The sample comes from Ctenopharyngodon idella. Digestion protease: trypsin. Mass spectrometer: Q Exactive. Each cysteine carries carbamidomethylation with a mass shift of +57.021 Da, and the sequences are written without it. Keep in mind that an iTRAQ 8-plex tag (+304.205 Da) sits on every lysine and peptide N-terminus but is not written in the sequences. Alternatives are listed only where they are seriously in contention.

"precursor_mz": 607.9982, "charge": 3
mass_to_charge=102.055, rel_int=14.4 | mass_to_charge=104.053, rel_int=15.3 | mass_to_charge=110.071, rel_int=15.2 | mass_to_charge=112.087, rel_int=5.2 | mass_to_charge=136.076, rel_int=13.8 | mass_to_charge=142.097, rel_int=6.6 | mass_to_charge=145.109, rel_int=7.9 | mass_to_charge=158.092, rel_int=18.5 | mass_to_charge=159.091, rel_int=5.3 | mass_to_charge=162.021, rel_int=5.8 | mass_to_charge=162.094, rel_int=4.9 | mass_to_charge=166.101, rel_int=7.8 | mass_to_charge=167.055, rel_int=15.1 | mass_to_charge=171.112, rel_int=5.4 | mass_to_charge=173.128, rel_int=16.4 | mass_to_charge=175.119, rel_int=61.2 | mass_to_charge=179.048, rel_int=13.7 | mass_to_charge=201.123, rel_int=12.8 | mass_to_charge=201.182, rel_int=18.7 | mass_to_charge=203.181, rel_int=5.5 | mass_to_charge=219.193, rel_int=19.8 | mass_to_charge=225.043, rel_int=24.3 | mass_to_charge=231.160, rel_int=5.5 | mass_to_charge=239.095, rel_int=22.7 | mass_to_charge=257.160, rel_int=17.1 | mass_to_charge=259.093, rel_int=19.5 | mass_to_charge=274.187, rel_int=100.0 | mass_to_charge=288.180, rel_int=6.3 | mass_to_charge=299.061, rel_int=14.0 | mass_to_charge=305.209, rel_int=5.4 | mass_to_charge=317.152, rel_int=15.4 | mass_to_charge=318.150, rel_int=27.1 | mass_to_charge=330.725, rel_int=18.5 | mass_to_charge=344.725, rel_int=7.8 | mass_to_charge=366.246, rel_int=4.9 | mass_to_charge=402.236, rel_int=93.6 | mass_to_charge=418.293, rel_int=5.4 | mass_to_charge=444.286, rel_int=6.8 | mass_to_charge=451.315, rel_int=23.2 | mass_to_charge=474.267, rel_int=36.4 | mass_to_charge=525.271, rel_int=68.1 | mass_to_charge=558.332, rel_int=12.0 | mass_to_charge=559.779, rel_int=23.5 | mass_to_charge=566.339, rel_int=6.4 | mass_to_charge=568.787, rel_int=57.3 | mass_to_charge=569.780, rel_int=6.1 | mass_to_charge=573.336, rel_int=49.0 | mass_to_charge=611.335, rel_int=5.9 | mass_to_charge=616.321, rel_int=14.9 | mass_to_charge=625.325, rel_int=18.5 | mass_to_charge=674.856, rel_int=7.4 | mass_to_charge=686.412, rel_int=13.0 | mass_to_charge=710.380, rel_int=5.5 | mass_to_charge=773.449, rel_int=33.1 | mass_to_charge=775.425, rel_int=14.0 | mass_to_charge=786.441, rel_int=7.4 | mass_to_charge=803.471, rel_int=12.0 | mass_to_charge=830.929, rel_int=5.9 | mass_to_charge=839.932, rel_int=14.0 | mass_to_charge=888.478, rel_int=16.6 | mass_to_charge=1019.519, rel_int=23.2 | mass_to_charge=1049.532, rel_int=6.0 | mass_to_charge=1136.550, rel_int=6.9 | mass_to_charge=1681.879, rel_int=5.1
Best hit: RNLDM[+15.9949]DAIVAEVR, very high, 99%
Modifications: oxidation on M5
Monoisotopic mass: 1820.9721 Da
Mass error: +0.3 ppm
Backbone bonds with an ion: 10 of 12
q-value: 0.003
Organism: Ctenopharyngodon idella
Precursor neutral mass: 1820.973 Da
Residues the ladder does not order: M5-A7
Matched peaks:
m/z 274.187: y2
m/z 402.236: b4 2+
m/z 175.119: y1
m/z 568.787: b7 2+
m/z 573.336: y5
m/z 474.267: y4
m/z 559.779: b7-H2O 2+
m/z 1019.519: y9
m/z 625.325: b8 2+
m/z 158.092: y1-NH3
m/z 257.160: y2-NH3
m/z 104.053: M immonium
m/z 616.321: b8-H2O 2+
m/z 102.055: E immonium
m/z 686.412: y6
m/z 558.332: b2-NH3
m/z 803.471: b4
m/z 344.725: b3 2+
m/z 674.856: b9 2+
m/z 786.441: b4-NH3
m/z 288.180: b2 2+
m/z 231.160: b1 2+
m/z 710.380: b10 2+
m/z 171.112: internal-VA
m/z 112.087: R-NH3 immonium